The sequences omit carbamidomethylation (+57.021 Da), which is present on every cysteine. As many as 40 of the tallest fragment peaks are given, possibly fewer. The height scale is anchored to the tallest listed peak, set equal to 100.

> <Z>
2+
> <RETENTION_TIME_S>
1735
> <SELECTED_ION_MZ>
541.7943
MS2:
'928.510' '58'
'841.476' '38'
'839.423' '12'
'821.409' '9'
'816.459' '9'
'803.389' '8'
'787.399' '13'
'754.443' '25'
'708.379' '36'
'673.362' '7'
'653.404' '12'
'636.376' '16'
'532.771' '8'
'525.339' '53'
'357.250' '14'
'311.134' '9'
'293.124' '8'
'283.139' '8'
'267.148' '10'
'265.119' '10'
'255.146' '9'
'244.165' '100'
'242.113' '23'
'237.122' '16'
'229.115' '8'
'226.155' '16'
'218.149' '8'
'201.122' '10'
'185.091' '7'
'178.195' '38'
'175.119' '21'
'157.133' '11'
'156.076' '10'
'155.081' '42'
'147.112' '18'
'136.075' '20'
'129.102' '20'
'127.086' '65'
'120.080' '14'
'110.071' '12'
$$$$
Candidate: GPSSTQPALPK
Conf.: near certain
Molecular formula: C47H79N13O16
Calculated mass: 1081.5768 Da
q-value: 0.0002
Protein match: NADH dehydrogenase [ubiquinone] iron-sulfur protein 7, mitochondrial (NDUFS7, O75251)
Peptide ends: one end was not made by the enzyme
Order not fixed by the main ion series: G1-P2, T5-Q6, P7-A8
Peak assignments: 127.086 a2 | 129.102 y1-H2O | 147.112 y1 | 155.081 b2 | 185.091 int. PS | 226.155 y2-H2O | 242.113 b3 | 244.165 y2 | 311.134 b4-H2O | 357.250 y3 | 525.339 y5 | 636.376 y6-NH3 | 754.443 y7 | 821.409 b9-H2O | 839.423 b9 | 841.476 y8 | 928.510 y9

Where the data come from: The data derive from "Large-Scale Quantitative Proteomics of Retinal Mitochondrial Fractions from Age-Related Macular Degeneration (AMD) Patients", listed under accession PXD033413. The sample was obtained from Homo sapiens. Protease for the digest: trypsin. Spectrometer: Orbitrap Fusion Lumos.